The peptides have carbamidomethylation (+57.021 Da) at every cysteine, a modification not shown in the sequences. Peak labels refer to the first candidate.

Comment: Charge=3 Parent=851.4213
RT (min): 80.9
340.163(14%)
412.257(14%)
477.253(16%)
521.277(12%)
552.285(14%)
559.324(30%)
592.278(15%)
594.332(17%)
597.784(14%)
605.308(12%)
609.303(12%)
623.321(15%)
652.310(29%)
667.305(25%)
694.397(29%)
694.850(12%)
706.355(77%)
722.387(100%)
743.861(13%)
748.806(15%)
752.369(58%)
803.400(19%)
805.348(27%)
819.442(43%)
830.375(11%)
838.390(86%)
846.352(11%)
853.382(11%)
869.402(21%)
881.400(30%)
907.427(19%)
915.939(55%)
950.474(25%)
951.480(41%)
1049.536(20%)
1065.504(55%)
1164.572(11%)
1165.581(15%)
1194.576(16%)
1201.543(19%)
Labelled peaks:
* 477.253 = y(4)
* 605.308 = y(5) +Q
* 706.355 = y(6) +T
* 950.474 = y(8) +MI
* 1065.504 = y(9) +D
* 1164.572 = y(10) +V
* 752.369 = y(13) 2+ +PNQ
* 915.939 = y(16) 2+ +PET
* 412.257 = b(4)
* 559.324 = b(5) +F
* 722.387 = b(6) +Y
* 819.442 = b(7) +P
* 1049.536 = b(9) +ET
* 743.861 = y(13)-NH3 2+
* 907.427 = y(16)-NH3 2+
* 694.397 = a(6)
* 340.163 = internal PNQ
* 552.285 = internal LQFY
* 667.305 = internal PETPNQ
* 1165.581 = y(10) isotope
ID: AVLQFYPETPNQVDMITQQAMK
Match confidence: 0.99
Modifications: none; Monoisotopic mass: 2551.2451 Da; Intensity explained: 60%; Bonds covered: 11 of 21; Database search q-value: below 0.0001; Measured neutral mass: 2551.242 Da

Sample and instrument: Sample: Adineta vaga. Sample conditions: material: whole animal soluble protein extract. The digest was prepared with trypsin. Instrument: timsTOF Pro.